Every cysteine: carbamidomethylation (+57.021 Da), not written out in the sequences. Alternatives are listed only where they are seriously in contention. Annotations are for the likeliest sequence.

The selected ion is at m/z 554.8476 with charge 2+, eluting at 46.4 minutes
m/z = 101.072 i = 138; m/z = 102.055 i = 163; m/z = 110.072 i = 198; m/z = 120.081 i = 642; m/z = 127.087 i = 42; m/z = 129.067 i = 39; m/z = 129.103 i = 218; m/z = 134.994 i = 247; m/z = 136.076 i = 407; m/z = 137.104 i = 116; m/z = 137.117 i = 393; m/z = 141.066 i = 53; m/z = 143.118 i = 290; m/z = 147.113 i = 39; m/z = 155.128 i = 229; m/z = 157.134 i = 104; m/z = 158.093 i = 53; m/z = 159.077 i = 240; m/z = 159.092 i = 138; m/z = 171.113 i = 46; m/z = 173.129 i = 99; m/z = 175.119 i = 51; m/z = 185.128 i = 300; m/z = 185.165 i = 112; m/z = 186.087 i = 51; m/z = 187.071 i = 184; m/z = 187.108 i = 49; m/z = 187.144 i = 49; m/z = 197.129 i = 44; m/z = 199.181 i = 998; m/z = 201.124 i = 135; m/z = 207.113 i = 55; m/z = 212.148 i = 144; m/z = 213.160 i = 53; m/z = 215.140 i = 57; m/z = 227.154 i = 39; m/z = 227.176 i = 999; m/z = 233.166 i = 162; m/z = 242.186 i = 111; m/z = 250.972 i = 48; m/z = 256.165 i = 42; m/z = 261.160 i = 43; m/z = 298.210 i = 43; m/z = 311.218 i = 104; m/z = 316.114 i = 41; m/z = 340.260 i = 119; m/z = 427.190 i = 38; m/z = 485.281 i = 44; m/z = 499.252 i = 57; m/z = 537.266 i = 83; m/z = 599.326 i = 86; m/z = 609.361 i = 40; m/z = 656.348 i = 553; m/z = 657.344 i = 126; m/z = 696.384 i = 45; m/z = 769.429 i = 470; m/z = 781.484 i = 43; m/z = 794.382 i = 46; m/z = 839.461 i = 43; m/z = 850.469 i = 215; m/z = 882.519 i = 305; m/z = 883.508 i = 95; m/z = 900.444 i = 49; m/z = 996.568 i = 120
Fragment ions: 227.176 (b2+), 199.181 (a2+), 656.348 (y7+), 769.429 (y8+), 137.117 (y1-H2O+), 882.519 (y9+), 155.128 (y1+), 212.148 (y2+), 340.260 (b3+), 311.218 (y3+), 599.326 (y6+), 485.281 (y5+)
Proposed peptides:
1. LLIIGNSSVGK(+8.01) | likely
2. LLLIGNSSVGK(+8.01) | long shot
3. ILIIGNSSVGK(+8.01) | long shot
These differ only by I and L, which have the same mass.
Neutral mass: 1107.681 Da

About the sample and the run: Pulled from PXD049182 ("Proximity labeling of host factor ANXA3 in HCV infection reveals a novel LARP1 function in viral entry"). The enzyme used for digestion was trypsin. Mass spectrometer Q Exactive, fragmentation HCD.